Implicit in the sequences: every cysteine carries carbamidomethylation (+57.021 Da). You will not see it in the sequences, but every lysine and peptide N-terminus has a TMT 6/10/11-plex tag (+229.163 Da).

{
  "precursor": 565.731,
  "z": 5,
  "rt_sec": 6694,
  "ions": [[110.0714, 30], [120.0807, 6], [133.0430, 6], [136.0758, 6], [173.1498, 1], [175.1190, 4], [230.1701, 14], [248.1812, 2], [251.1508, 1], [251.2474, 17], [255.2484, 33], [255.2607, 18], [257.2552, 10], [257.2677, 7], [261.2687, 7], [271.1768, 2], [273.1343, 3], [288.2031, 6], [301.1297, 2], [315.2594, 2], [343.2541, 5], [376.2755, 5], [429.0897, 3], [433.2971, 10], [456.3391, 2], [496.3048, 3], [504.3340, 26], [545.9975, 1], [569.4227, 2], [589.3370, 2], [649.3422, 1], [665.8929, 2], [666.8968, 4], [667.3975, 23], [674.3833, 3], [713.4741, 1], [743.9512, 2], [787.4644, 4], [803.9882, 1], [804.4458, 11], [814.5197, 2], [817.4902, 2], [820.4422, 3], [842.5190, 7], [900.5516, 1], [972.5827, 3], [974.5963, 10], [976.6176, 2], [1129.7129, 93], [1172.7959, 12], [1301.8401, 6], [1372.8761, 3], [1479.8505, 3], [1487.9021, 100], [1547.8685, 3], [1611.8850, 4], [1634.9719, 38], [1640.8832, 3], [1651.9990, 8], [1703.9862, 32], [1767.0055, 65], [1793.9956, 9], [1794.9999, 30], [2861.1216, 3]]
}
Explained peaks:
| m/z | ion |
|---|---|
| 110.07 | imm(H) |
| 120.08 | imm(F) |
| 133.04 | imm(C(cam)) |
| 136.08 | imm(Y) |
| 230.17 | tag ion |
| 251.15 | int IH |
| 273.13 | int HY-28 |
| 301.13 | int HY |
| 376.28 | y1 |
| 433.30 | y2 |
| 504.33 | y3 |
| 667.40 | y4 |
| 1172.80 | b4 |
| 1301.84 | b5 |
| 1372.88 | b6 |
| 1487.90 | b7 |
| 1634.97 | b8 |
| 1767.01 | a9 |
| 1795.00 | b9 |
Potential peptides:
  KLKDEADFCIIHYAGK [98%]
Elemental formula: C118[13C]16H214N26[15N]4O33S | Share of listed intensity explained: 53% | Cleavages seen: 10 of 15 | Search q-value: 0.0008 | Protein: Myosin-9 (A0A3Q2DV74) | Organism: Cyprinodon variegatus | Observed mass: 2823.619 Da | Order not shown by the fragments: K1-D4, I10-H12

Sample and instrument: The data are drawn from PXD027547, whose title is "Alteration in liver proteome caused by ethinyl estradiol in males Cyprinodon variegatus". Sample species: Cyprinodon variegatus. The sample: run type: fraction series; material: liver; sex: male; TMT mix: 5 ethinyl estradiol 100 ng/L pools and 5 solvent control (DMSO) pools; time: 7 days exposure. Digest: trypsin. MS instrument: LTQ Orbitrap Elite.